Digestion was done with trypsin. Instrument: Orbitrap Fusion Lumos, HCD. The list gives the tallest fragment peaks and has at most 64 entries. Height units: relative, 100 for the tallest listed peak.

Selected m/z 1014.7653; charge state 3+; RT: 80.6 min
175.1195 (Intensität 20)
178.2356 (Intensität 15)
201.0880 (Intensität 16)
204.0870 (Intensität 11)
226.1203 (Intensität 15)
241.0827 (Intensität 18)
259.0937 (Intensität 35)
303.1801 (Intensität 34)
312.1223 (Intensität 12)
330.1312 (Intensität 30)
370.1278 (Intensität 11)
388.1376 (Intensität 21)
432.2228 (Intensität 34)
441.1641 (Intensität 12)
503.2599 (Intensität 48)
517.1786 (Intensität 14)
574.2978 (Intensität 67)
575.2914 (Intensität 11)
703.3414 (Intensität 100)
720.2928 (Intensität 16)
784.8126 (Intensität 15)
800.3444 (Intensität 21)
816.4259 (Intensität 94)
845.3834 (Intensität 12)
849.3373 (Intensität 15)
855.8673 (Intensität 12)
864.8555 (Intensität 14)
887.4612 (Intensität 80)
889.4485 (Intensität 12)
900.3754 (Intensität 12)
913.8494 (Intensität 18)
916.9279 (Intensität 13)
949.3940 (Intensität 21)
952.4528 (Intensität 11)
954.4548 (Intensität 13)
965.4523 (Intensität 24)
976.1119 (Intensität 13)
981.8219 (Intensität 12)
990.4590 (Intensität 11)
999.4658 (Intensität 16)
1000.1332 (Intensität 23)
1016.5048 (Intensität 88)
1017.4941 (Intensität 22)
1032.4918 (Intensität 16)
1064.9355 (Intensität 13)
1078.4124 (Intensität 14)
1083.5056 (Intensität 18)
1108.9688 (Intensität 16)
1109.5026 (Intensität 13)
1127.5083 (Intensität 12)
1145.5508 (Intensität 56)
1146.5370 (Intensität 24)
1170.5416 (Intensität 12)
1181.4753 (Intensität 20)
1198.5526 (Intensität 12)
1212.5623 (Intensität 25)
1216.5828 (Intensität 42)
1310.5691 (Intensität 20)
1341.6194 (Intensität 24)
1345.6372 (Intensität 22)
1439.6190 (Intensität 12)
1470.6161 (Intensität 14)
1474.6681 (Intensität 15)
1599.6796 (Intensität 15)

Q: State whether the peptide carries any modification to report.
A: Yes, specifically phosphorylation on S3.

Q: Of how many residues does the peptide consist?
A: 25 residues.

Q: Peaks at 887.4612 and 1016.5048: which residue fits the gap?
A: The gap amounts to 129.0436; the matching residue is glutamate (E) at residue mass 129.0426.

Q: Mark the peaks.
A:
- 175.1195: y1 +R
- 303.1801: y2 +Q
- 432.2228: y3 +E
- 503.2599: y4 +A
- 574.2978: y5 +A
- 703.3414: y6 +E
- 816.4259: y7 +L
- 887.4612: y8 +A
- 1016.5048: y9 +E
- 1145.5508: y10 +E
- 1216.5828: y11 +A
- 1345.6372: y12 +E
- 1474.6681: y13 +E
- 1181.4753: b9
- 720.2928: b11++ +EE
- 784.8126: b12++ +E
- 849.3373: b13++ +E
- 913.8494: b14++ +E
- 1078.4124: b17++ +AEE
- 999.4658: y9-NH3
- 954.4548: b8-H3PO4
- 1083.5056: b9-H3PO4
- 1212.5623: b10-H3PO4
- 1470.6161: b12-H3PO4
- 1599.6796: b13-H3PO4
- 800.3444: b13-H3PO4++
- 864.8555: b14-H3PO4++
- 900.3754: b15-H3PO4++
- 1064.9355: b18-H3PO4++
- 201.0880: EA internal
- 241.0827: EE-H2O internal
- 259.0937: EE internal
- 312.1223: EEA-H2O internal
- 330.1312: EEA internal
- 370.1278: EEE-H2O internal
- 388.1376: EEE internal
- 517.1786: EEEE internal

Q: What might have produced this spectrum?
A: ILS(ph)DREEEEEEEEEAEEALEAAEQR - near certain

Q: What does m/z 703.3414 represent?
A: The ion observed at m/z 703.3414 is y6. It represents the last 6 residues (EAAEQR), charge 1+.

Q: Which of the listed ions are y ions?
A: y1, y2, y3, y4, y5, y6, y7, y8, y9, y10, y11, y12 and y13.

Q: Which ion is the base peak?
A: The ion y6 gives the peak at m/z 703.3414; it corresponds to the last 6 residues (EAAEQR), charge 1+.